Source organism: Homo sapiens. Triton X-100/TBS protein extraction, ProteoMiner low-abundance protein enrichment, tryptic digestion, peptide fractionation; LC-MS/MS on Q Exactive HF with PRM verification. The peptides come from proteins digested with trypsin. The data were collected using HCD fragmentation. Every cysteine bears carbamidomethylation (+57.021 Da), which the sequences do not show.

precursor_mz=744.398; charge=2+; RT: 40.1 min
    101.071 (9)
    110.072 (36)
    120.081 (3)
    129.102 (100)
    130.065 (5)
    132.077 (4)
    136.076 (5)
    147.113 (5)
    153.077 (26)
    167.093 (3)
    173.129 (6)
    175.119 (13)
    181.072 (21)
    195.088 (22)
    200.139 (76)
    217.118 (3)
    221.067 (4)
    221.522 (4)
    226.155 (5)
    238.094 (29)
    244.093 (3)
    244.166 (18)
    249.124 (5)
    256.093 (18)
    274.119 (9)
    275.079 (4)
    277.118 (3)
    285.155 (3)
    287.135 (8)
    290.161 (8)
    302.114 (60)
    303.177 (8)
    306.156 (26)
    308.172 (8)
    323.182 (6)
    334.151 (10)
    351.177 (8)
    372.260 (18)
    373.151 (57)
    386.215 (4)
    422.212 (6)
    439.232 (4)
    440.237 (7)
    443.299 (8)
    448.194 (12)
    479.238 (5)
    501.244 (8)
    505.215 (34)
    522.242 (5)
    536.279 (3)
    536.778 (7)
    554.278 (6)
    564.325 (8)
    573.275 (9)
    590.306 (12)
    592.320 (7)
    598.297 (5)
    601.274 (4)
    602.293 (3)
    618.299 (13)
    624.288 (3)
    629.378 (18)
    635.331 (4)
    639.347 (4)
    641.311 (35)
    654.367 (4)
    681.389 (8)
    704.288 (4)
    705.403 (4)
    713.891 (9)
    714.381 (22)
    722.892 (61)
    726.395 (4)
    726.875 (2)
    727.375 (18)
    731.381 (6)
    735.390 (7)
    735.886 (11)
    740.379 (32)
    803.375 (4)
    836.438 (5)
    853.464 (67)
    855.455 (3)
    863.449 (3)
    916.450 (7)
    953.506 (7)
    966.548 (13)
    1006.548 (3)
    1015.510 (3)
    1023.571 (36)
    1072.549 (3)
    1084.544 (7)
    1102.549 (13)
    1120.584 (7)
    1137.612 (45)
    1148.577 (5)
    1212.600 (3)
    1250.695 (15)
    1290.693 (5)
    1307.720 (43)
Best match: [Carbamyl]-HGLNGILVSNHGAR
How sure: 99%
Mods: carbamylation on the N-terminus; Calculated mass: 1486.7753 Da; Cleavages seen: 12 of 13; From protein: 2-Hydroxyacid oxidase 1 (HAO1, Q9UJM8); Residues the ladder does not order: G12-A13
Fragment annotation:
* 175.119 = y1
* 303.177 = y3
* 440.237 = y4
* 554.278 = y5
* 641.311 = y6
* 740.379 = y7
* 853.464 = y8
* 966.548 = y9
* 1023.571 = y10
* 1137.612 = y11
* 1250.695 = y12
* 1307.720 = y13
* 654.367 = y13^2+
* 181.072 = b1
* 238.094 = b2
* 351.177 = b3
* 522.242 = b5
* 635.331 = b6
* 624.288 = y6-17
* 836.438 = y8-17
* 1006.548 = y10-17
* 1120.584 = y11-17
* 1290.693 = y13-17
* 448.194 = b4-17
* 505.215 = b5-17
* 618.299 = b6-17
* 731.381 = b7-17
* 153.077 = a1
* 323.182 = a3
* 735.390 = precursor-18^2+
* 735.886 = precursor-17^2+
* 167.093 = internal HG-28
* 195.088 = internal HG
* 285.155 = internal GLN
* 110.072 = imm(H)